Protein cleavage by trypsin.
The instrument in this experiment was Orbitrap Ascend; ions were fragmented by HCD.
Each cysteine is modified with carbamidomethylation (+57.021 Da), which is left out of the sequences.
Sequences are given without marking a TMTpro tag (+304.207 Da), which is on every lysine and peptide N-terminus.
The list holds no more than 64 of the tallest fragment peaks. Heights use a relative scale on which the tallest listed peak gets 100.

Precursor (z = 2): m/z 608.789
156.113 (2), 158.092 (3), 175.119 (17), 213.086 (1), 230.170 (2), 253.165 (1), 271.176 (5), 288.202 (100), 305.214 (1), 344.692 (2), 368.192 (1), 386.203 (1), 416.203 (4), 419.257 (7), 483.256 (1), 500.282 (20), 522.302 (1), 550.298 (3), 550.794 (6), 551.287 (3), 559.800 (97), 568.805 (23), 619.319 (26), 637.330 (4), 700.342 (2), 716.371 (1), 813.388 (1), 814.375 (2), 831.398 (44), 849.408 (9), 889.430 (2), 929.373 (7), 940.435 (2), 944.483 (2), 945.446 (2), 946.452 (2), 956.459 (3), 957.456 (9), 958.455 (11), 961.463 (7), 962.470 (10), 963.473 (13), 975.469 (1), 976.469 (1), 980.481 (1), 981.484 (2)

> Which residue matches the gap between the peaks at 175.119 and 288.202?
For a gap of 113.083, the match is leucine or isoleucine (L/I), with residue mass 113.084.

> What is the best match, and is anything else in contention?
1. NMS[+79.9663]PDLR, probability 99%

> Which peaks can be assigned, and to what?
288.202 (y2); 559.800 (p-H3PO4^2+); 831.398 (b5-H3PO4); 619.319 (b3-H3PO4); 500.282 (y4); 175.119 (y1); 419.257 (b1); 929.373 (b5); 271.176 (y2-NH3); 550.298 (b2); 158.092 (y1-NH3); 944.483 (b6-H3PO4); 700.342 (y6-H3PO4); 522.302 (a2); 483.256 (y4-NH3); 386.203 (y3-NH3); 213.086 (int(PD)); 305.214 (whole tag); 716.371 (b4-H3PO4)

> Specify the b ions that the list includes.
b1, b2 and b5.

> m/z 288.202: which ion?
m/z 288.202 is assigned as y2, that is, the last 2 residues (LR), charge 1+.

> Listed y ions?
y1, y2 and y4.